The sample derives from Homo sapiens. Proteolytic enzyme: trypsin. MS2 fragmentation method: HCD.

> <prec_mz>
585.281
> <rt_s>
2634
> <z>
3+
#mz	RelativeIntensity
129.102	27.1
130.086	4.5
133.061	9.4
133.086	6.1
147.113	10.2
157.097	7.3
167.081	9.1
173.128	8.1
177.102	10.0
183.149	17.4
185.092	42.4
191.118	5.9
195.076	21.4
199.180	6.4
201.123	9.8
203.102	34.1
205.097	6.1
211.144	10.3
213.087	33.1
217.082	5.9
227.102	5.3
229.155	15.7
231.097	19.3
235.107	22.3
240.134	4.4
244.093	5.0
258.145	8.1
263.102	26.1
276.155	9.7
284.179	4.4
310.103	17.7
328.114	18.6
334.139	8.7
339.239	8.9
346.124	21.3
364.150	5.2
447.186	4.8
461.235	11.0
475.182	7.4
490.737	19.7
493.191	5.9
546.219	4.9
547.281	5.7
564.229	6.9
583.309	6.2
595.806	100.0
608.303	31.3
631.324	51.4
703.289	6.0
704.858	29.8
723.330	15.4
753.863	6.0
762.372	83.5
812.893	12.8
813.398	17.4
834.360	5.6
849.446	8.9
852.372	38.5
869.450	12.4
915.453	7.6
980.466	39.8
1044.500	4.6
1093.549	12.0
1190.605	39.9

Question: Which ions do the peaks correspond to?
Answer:
y10^2+: 595.806
y13^2+: 762.372
y11^2+: 631.324
y10: 1190.605
y8: 980.466
y7: 852.372
a2: 203.102
b2-H2O: 213.087
y5: 608.303
y12^2+: 704.858
y1-H2O: 129.102
internal DF: 263.102
internal DF-CO: 235.107
b3: 346.124
y8^2+: 490.737
b2: 231.097
b3-H2O: 328.114
internal PI-CO: 183.149
y14^2+ M+1: 813.398
y6: 723.330
y14^2+: 812.893
y9: 1093.549
y4: 461.235
internal PI: 211.144
y1: 147.113
internal FG-CO: 177.102
y2: 276.155
internal PIK: 339.239
internal DFA: 334.139
y2-H2O: 258.145
b4-H2O: 475.182
b5: 564.229
internal PIKED: 583.309
internal FG: 205.097
y13-NH3^2+: 753.863
internal TD: 217.082
b4: 493.191
y9^2+: 547.281
y7-H2O: 834.360
internal TDF: 364.150
b5-H2O: 546.219
y1-NH3: 130.086

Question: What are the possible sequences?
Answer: [Acetyl]-STDFAPIKEDFGQEK
Confidence in the match: very high, 99%
Other possibilities: none

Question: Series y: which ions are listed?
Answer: y1, y2, y4, y5, y6, y7, y8, y9, y10, y11, y12, y13 and y14.

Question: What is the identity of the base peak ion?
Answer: m/z 595.806 is y10^2+: the last 10 residues (PIKEDFGQEK), charge 2+.

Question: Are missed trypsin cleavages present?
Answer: n = 1; after K8.